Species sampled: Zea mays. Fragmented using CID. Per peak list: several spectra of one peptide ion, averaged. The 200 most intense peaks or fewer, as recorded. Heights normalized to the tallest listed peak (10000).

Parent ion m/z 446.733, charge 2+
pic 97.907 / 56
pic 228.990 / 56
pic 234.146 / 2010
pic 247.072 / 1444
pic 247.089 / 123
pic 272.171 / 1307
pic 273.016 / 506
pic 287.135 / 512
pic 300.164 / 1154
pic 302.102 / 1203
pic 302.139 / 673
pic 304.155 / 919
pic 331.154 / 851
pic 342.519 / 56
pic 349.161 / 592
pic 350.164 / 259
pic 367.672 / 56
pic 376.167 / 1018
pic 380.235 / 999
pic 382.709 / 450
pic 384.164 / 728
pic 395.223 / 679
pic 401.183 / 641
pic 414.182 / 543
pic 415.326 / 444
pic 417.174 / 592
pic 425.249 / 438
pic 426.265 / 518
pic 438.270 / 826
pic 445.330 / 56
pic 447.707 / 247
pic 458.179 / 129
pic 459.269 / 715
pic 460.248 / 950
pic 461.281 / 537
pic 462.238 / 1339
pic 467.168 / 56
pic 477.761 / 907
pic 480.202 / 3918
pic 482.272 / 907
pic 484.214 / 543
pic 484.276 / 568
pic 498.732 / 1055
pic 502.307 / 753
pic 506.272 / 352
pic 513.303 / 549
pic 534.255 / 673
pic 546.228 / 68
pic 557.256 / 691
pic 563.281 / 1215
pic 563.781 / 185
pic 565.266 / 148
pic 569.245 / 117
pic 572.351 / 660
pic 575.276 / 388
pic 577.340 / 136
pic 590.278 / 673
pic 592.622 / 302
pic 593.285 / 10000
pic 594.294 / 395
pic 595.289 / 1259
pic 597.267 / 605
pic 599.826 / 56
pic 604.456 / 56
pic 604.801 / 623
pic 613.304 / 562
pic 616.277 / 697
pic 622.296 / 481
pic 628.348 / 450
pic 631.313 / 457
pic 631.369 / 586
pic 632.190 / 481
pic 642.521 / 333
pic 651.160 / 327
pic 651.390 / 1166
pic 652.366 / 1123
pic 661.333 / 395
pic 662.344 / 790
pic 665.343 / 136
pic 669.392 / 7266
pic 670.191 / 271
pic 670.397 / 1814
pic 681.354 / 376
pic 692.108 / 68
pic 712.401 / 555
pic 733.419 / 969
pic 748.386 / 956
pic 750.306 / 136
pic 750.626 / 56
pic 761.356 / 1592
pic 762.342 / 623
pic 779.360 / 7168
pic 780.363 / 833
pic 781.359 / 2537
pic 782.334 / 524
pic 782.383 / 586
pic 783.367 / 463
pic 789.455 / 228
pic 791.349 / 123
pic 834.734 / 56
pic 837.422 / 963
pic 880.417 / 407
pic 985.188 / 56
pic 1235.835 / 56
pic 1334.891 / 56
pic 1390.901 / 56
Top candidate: IWLMDSK (confidence 99%)
Calculated mass: 891.4524 Da
Bond coverage: 4 of 6
Peak annotations:
- 272.17: a2
- 300.16: b2
- 331.15: y3-H2O
- 349.16: y3
- 350.16: y3 13C
- 480.20: y4
- 546.23: int. WLMD
- 575.28: y5-H2O
- 593.29: y5
- 594.29: y5 13C
- 761.36: y6-H2O
- 762.34: y6-NH3
- 779.36: y6
- 780.36: y6 13C